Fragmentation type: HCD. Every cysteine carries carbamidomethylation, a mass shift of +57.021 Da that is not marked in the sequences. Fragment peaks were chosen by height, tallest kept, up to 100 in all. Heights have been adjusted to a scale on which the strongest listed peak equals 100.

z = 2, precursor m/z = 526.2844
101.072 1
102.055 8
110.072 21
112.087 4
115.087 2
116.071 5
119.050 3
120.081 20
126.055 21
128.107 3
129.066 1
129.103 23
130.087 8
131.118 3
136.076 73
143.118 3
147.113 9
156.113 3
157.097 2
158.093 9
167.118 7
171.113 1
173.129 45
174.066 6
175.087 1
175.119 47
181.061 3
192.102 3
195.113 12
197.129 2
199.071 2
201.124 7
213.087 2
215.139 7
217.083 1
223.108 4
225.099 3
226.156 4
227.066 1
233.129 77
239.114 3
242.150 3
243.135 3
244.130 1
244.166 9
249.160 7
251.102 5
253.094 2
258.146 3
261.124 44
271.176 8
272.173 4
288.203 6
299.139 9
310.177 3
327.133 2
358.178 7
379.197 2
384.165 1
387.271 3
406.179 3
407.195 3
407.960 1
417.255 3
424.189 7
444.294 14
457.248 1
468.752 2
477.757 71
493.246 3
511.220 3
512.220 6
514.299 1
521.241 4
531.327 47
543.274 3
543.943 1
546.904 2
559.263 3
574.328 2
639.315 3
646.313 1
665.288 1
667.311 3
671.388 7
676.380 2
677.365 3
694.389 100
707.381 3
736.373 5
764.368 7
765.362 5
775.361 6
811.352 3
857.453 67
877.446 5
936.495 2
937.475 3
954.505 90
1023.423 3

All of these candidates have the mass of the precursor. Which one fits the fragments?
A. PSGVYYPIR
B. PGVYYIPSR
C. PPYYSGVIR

(C)
Matches (b and y ions) = 7 for A, 4 for B and 15 for C.

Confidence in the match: 0.99
What each peak is:
694.389	y6
954.505	y8
233.129	int(PY-CO)
136.076	imm(Y)
477.757	y8(2+)
857.453	y7
531.327	y5
175.119	y1
261.124	int(PY)
129.103	int(GV-CO)
444.294	y4
195.113	b2
158.093	y1-NH3
299.139	int(YY-CO)
271.176	y2-NH3
167.118	a2
424.189	int(PYY)
764.368	b7
358.178	b3
288.203	y2
251.102	int(YS)
877.446	b8
521.241	b4
223.108	int(YS-CO)
112.087	imm(R-NH3)
667.311	int(PYYSGV)
511.220	int(PYYS)
937.475	y8-NH3
387.271	y3
407.195	int(YSGV)
493.246	a4
677.365	y6-NH3
327.133	int(YY)
676.380	y6-H2O
468.752	y8-H2O(2+)
936.495	y8-H2O
157.097	int(GV)
514.299	y5-NH3
244.130	int(SGV)
665.288	b6